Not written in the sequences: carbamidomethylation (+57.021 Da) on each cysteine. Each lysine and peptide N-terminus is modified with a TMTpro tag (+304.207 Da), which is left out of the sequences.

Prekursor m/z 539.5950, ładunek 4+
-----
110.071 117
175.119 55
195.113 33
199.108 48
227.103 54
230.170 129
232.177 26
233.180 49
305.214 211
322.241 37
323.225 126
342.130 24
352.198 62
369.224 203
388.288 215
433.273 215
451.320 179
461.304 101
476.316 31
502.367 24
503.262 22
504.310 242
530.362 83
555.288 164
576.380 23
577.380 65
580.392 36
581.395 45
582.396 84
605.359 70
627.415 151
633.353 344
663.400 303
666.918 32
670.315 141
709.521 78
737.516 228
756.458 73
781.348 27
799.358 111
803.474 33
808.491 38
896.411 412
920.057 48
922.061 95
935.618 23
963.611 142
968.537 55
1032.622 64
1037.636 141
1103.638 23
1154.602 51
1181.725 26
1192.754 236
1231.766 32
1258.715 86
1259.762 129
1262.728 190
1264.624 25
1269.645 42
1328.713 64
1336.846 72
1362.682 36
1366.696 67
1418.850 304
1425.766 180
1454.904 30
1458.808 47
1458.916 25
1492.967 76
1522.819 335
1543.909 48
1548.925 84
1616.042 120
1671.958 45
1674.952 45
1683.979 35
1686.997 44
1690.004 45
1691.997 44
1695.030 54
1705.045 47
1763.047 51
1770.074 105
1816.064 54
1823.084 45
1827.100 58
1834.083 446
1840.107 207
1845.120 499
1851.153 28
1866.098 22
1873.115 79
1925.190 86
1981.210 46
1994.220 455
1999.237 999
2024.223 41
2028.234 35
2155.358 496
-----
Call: KPEPKPDK
P(correct): 0.85
PTMs: only the fixed ones
Elemental formula: C74[13C]28H171N15[15N]8O25
Calculated monoisotopic mass: 2154.3519 Da
Precursor error: -0.4 ppm
Assignments: 305.21 = intact tag, 451.32 = y1, 663.40 = y3, 709.52 = a1, 737.52 = b1, 935.62 = a3, 963.61 = b3, 1192.75 = y5, 1418.85 = y7, 1492.97 = b5, 1705.05 = b7, 2155.36 = prec

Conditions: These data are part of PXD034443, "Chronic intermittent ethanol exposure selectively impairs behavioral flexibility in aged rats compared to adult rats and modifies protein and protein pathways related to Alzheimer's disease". Derived from Rattus norvegicus. Recorded for this sample: material: hippocampus; time: young adult (8 weeks old at start); tmt mix: ethanol gavage and water gavage rats; fraction: 13. Proteins were proteolysed with trypsin. Instrument for these spectra: Q Exactive HF.